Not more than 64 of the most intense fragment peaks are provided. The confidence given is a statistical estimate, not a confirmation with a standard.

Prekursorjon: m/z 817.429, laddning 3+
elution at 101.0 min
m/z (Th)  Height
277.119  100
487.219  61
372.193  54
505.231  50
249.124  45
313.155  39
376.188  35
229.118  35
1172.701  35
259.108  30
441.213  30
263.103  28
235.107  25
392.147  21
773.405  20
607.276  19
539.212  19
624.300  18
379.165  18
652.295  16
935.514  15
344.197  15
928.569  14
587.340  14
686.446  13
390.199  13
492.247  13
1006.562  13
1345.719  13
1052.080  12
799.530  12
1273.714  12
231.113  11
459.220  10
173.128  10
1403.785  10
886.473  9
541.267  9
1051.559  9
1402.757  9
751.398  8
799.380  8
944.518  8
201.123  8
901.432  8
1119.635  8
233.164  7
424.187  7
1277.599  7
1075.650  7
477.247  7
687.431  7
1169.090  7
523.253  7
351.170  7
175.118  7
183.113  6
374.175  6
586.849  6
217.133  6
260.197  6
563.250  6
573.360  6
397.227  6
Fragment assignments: 1172.701 (y10) | 935.514 (y16-H2O^2) | 928.569 (y8) | 686.446 (y6) | 799.530 (y7) | 173.128 (a2) | 944.518 (y16^2) | 201.123 (b2) | 1075.650 (y9) | 1169.090 (y20^2) | 183.113 (b2-H2O) | 586.849 (y10^2) | 260.197 (y2) | 563.250 (b5) | 573.360 (y5)
Peptide call: LSM[+15.9949]SQLN[+0.9840]EKETPFELIEALLK - 80%; else something unlisted - 20%
Neutral mass: 2449.265 Da

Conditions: The sample originates from Homo sapiens. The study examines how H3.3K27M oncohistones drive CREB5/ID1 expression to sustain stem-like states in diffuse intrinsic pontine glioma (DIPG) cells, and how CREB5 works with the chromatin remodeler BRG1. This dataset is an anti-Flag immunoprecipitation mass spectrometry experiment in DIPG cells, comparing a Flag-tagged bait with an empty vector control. Sample details: material: cells; extract: anti-Flag immunoprecipitation. For digestion, trypsin was used. How were the spectra acquired? On Q Exactive HF, using HCD.